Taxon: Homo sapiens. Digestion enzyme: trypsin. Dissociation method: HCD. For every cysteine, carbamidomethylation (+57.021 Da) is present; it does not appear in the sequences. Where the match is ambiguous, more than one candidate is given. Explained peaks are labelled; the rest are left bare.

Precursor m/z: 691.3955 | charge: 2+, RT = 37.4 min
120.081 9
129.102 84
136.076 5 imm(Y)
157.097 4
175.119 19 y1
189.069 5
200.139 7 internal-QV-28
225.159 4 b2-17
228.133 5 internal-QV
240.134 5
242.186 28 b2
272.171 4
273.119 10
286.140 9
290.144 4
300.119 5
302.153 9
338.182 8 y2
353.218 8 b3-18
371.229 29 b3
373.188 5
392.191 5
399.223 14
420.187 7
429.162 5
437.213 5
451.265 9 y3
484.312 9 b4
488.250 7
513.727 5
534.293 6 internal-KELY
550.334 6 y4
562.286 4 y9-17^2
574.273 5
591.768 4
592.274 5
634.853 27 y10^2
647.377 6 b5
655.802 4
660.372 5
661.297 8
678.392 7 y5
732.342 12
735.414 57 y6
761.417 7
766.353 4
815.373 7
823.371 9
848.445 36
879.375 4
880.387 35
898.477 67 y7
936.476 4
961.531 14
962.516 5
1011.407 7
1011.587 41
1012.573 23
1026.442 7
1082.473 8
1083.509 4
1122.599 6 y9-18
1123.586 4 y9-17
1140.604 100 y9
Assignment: LKELYGQVLYR
P(correct): 99%
Close rivals: none
Calculated mass: 1380.7765 Da
Source protein: Signal recognition particle subunit SRP72 (SRP72, O76094)
Position in protein: 111-121
Precursor neutral mass: 1380.776 Da
Residues the ladder does not order: none